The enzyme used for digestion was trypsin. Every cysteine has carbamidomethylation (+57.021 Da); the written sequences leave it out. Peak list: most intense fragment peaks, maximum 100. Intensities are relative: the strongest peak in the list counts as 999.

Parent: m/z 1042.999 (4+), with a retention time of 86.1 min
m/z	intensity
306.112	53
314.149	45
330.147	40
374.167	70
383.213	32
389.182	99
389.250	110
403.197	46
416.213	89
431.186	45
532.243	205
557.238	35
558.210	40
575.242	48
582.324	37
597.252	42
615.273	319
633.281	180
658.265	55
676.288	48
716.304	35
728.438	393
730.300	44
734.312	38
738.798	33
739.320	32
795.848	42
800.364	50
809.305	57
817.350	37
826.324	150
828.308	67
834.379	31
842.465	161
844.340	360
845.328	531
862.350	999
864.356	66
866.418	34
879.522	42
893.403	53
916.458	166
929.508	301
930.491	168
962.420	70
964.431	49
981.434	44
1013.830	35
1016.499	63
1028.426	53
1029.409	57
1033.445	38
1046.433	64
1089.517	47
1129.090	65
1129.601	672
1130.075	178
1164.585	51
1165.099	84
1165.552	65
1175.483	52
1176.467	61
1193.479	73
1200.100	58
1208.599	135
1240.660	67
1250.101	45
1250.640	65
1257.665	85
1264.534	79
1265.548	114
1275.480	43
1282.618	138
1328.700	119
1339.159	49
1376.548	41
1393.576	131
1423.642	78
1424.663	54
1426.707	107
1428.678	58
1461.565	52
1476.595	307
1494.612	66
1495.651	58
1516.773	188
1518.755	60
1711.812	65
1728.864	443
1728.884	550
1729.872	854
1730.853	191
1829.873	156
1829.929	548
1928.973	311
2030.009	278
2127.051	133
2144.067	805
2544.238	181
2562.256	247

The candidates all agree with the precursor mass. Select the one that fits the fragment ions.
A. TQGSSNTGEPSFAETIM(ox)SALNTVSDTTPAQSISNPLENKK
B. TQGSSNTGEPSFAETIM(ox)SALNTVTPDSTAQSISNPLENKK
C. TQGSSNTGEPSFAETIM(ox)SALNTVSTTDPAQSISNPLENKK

Result: B, TQGSSNTGEPSFAETIM(ox)SALNTVTPDSTAQSISNPLENKK.

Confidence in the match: 99%
Fragment annotation: b9 = 862.350, y20 = 2144.067, y10 = 1129.601, y16 = 1728.884, y17 = 1829.929, b9-NH3 = 845.328, y6 = 728.438, b9-H2O = 844.340, y18 = 1928.973, b15-H2O = 1476.595, y8 = 929.508, y19 = 2030.009, y24 = 2562.256, y14 = 1516.773, y24-H2O = 2544.238, int(PSFAET) = 633.281, y7 = 842.465, y20-NH3 = 2127.051, b14 = 1393.576, y12 = 1328.700, b13 13C = 1265.548, y3 = 389.250, int(NTVT) = 416.213, y11 = 1257.665, b13 = 1264.534, b12 = 1193.479, b4 = 374.167, y11-NH3 = 1240.660, b15 = 1494.612, y21 2+ = 1129.090, y16-NH3 = 1711.812, b11 = 1046.433, b12-NH3 = 1176.467, b11-NH3 = 1029.409, b7-H2O = 658.265, b11-H2O = 1028.426, int(M(ox)SA) = 306.112, b12-H2O = 1175.483, y22 2+ = 1164.585, b7 = 676.288, b6 = 575.242, int(PSFA) = 403.197, b14-NH3 = 1376.548, b6-NH3 = 558.210, int(PLENK) = 582.324, b6-H2O = 557.238